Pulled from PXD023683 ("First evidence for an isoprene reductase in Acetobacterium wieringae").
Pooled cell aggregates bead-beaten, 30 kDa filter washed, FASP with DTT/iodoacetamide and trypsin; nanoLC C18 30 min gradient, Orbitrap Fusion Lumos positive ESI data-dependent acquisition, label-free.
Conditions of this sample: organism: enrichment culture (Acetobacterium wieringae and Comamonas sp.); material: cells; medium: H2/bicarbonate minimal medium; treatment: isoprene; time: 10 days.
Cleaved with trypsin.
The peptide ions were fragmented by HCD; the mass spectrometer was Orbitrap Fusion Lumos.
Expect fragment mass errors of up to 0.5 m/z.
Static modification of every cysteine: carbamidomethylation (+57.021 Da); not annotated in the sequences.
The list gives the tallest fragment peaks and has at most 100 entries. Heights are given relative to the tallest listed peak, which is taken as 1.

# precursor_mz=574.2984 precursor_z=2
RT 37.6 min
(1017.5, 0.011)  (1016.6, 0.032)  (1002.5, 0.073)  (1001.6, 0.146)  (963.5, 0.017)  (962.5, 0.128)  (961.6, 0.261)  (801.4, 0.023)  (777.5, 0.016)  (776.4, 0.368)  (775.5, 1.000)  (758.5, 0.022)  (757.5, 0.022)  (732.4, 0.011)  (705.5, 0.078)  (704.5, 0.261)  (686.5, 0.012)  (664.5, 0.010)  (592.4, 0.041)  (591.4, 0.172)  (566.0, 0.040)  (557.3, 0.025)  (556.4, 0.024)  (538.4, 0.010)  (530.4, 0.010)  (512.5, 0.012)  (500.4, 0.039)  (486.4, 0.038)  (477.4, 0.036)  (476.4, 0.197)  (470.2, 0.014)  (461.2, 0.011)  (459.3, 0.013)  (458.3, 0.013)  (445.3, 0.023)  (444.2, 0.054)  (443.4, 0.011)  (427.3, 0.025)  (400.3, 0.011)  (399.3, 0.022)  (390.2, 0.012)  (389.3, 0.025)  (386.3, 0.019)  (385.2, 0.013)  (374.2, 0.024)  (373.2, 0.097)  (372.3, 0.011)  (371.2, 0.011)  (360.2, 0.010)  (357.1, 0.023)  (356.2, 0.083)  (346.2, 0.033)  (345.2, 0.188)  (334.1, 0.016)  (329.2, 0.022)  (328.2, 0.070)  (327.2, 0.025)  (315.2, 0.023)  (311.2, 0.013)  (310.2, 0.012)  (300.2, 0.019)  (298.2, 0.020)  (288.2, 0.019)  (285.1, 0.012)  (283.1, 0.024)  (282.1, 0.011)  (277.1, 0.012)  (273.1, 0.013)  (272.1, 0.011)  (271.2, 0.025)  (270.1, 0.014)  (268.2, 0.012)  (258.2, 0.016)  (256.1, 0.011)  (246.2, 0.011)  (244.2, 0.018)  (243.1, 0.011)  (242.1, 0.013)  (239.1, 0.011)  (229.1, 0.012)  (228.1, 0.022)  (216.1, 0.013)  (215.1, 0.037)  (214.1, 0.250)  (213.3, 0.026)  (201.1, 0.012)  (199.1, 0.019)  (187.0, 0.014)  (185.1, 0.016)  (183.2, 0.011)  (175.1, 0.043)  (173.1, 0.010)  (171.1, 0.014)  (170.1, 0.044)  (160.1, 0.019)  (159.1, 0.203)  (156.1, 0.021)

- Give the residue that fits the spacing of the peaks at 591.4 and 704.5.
  Peak-to-peak difference 113.1; matches leucine or isoleucine (L/I), residue mass 113.1.

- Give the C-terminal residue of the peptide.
  R, that is, arginine.

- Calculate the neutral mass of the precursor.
  From (m/z − 1.00728) × 2 we get 1146.582 Da.

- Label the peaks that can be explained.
  y1 +R = 175.1, y3 +TI = 389.3, y4 +S = 476.4, y5 +D = 591.4, y6 +L = 704.5, y7 +A = 775.5, y8 +W = 961.6, b2 +WW = 373.2, b3 +A = 444.2, b4 +L = 557.3, y2-NH3 = 271.2, y7-H2O = 757.5, y7-NH3 = 758.5, b2-NH3 = 356.2, b3-NH3 = 427.3, a2 = 345.2, b2-NH3 isotope = 357.1, b2 isotope = 374.2, y4 isotope = 477.4, y5 isotope = 592.4, y6 isotope = 705.5, y7 isotope = 776.4, y8 isotope = 962.5

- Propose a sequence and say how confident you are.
  WWALDSTIR - 0.99

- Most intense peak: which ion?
  The ion y7 accounts for m/z 775.5: the last 7 residues (ALDSTIR), charge 1+.